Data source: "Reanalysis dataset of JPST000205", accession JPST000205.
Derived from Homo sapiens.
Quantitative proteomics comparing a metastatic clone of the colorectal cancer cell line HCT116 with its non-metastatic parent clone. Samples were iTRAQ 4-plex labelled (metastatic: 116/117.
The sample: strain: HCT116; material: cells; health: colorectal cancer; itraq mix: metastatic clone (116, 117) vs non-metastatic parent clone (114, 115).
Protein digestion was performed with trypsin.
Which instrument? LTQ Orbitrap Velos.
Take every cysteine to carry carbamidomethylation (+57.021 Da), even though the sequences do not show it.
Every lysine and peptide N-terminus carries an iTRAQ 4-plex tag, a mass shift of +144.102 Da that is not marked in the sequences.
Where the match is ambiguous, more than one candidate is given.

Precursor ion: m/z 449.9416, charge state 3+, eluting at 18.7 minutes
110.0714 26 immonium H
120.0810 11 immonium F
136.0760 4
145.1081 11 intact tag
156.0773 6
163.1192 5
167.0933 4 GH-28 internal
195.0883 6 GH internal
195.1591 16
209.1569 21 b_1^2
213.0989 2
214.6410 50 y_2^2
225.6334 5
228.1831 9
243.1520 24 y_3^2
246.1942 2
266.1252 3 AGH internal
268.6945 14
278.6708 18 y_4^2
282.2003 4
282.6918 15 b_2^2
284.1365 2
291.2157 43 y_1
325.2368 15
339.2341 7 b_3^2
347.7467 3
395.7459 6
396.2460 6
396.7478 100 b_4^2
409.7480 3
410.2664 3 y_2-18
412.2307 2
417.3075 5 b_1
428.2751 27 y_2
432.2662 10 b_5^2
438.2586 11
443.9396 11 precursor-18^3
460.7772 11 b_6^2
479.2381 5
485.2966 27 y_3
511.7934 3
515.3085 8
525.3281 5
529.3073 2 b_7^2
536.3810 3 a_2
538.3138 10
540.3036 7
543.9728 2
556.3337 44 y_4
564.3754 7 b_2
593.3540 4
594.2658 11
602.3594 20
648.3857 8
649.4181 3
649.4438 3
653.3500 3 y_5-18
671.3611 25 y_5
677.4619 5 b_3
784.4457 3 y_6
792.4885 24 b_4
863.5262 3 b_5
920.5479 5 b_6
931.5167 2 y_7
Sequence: KFLDAGHK
Assignment confidence: 99%
Calculated monoisotopic mass: 1346.8036 Da
Precursor mass error: -0.5 ppm
Explained intensity: 73%
Bonds covered: 7 of 7
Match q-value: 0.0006
Protein match: Protein disulfide-isomerase A3 (PDIA3, P30101)
Location: 289-296
Precursor neutral mass: 1346.803 Da
Residues whose order the peaks leave open: none